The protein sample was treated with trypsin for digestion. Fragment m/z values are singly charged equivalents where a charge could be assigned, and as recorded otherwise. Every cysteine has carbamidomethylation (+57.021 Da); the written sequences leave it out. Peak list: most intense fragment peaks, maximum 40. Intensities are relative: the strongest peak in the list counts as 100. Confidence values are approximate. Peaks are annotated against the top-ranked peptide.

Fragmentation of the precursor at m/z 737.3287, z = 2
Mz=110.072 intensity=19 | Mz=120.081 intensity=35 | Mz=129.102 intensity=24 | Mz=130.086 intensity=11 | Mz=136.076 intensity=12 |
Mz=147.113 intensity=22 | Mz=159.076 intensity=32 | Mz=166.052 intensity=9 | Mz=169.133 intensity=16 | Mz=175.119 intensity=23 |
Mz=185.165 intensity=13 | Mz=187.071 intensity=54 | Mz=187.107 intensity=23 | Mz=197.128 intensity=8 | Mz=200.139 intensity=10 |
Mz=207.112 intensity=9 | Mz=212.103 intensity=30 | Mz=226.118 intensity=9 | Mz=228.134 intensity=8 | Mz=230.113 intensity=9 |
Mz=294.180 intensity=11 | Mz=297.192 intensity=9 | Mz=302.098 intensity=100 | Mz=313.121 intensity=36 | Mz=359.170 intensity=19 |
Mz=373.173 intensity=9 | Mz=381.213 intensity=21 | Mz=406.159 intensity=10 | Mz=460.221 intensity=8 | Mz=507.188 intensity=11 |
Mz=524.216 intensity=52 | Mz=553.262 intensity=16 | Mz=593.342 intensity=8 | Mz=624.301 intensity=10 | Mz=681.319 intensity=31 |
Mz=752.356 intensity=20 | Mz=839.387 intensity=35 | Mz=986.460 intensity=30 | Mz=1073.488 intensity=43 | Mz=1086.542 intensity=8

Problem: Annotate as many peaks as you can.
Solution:
147.113,y1 +K
294.180,y2 +F
381.213,y3 +S
553.262,y5 +GD
624.301,y6 +A
681.319,y7 +G
752.356,y8 +A
839.387,y9 +S
986.460,y10 +F
1073.488,y11 +S
187.071,b2 +DA
302.098,b3 +D
129.102,y1-H2O
130.086,y1-NH3
159.076,a2
187.107,int(VS)
373.173,int(ADVS)
120.081,Imm-F

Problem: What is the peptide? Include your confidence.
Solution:
1. DADVSFSAGAGDSFK | 99%

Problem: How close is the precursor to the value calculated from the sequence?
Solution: Calculated m/z 737.3283 implies an error of +0.6 ppm.

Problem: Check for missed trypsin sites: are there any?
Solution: No.